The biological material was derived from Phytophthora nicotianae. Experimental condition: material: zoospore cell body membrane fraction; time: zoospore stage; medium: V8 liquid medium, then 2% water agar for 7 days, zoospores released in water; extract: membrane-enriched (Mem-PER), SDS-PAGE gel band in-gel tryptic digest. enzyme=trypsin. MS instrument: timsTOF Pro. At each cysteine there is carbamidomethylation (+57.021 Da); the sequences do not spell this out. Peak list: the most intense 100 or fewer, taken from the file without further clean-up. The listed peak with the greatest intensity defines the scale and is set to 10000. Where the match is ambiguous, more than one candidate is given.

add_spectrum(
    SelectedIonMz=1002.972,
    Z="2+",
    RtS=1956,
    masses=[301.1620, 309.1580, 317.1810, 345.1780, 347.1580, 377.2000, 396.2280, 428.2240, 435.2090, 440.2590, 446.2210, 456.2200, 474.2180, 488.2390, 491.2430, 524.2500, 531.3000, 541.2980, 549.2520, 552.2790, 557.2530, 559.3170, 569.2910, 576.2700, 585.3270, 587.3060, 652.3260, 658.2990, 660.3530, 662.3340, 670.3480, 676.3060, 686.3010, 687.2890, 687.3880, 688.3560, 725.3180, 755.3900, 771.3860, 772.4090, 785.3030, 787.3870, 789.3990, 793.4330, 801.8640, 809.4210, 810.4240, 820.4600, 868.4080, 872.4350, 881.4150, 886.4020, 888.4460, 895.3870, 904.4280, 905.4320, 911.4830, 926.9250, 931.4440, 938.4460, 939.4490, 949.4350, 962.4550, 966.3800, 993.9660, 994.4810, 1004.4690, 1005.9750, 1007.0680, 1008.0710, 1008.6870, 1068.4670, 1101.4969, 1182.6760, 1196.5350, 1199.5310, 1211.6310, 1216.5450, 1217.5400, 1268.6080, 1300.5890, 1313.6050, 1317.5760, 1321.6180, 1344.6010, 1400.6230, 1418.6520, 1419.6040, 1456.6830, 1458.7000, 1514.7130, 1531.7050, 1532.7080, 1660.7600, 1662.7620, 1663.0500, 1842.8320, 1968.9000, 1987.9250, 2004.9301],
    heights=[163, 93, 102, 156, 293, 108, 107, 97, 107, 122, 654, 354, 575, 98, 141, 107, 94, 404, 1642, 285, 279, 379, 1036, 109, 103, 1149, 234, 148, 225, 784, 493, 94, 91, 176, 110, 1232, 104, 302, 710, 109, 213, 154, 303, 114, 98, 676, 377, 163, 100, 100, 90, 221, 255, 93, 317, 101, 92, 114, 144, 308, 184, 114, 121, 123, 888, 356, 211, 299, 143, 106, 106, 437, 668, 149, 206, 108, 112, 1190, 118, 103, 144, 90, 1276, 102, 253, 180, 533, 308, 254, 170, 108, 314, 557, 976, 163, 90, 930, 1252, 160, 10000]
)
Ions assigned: 377.2000 y3 | 549.2520 y5 | 662.3340 y6 | 938.4460 y8 | 1101.4969 y9 | 1216.5450 y10 | 1317.5760 y11 | 1418.6520 y12 | 1531.7050 y13 | 1660.7600 y14 | 345.1780 b4 | 474.2180 b5 | 587.3060 b6 | 688.3560 b7 | 789.3990 b8 | 904.4280 b9 | 1196.5350 b11 | 1456.6830 b13 | 1199.5310 y10-NH3 | 1400.6230 y12-H2O | 1514.7130 y13-NH3 | 1842.8320 y16-H2O | 569.2910 b6-H2O | 670.3480 b7-H2O | 771.3860 b8-H2O | 886.4020 b9-H2O | 317.1810 a4 | 660.3530 a7 | 993.9660 prec-H2O++ | 2004.9301 prec | 905.4320 b9 iso1 | 939.4490 y8 iso1 | 1217.5400 y10 iso1 | 1532.7080 y13 iso1
Peptide: GSTVELTTDYEFLGDETK
Match confidence: 0.99
PTMs: none
Share of listed intensity explained: 68%
Cleavages seen: 11 of 17
Order not shown by the fragments: G1-V4, G14-D15, E16-K18